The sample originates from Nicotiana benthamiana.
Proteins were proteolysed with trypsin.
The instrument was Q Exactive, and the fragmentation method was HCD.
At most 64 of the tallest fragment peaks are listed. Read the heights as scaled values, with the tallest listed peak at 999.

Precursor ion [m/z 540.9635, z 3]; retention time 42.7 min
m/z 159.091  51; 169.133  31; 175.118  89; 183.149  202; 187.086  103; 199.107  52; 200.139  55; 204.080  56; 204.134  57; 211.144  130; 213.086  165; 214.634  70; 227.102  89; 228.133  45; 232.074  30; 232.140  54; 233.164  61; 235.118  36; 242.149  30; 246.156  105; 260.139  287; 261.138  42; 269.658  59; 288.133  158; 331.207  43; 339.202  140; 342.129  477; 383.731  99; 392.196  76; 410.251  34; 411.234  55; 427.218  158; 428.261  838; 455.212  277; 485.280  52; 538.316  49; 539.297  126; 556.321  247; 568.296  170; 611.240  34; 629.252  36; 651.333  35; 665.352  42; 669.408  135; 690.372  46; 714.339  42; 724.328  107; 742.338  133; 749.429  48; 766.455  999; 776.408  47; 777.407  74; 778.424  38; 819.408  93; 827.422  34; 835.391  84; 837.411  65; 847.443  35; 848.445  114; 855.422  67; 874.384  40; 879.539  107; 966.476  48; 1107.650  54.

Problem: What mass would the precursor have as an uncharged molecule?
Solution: 1619.869 Da = 3 × (m/z − 1.00728).

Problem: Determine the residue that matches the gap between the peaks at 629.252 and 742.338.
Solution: Measured gap 113.086 versus residue mass 113.084: a match to leucine or isoleucine (L/I).

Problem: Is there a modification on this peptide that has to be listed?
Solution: Nope.

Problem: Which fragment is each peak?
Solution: 766.46 [y7+], 428.26 [y4+], 342.13 [internal PED], 260.14 [a2+], 455.21 [internal PEDI], 556.32 [y5+], 183.15 [internal LP-CO], 568.30 [internal PEDIL], 288.13 [b2+], 339.20 [internal PLQ], 669.41 [y6+], 742.34 [b6+], 211.14 [internal LP], 539.30 [y5-NH3+], 724.33 [b6-H2O+], 879.54 [y8+], 383.73 [y7++], 227.10 [internal PE], 175.12 [y1+], 214.63 [y4++], 855.42 [b7+], 837.41 [b7-H2O+], 411.23 [y4-NH3+], 232.14 [y2+], 1107.65 [y10+], 199.11 [internal PE-CO], 159.09 [imm W], 749.43 [y7-NH3+], 331.21 [y3+], 714.34 [a6+], 665.35 [internal PEDILP], 629.25 [b5+], 611.24 [b5-H2O+], 827.42 [a7+], 410.25 [y4-H2O+], 242.15 [internal LQ]

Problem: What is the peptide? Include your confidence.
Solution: TWPEDILPLQPVGR - firm

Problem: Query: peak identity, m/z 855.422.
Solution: The ion b7+ accounts for m/z 855.422: the first 7 residues (TWPEDIL), charge 1+.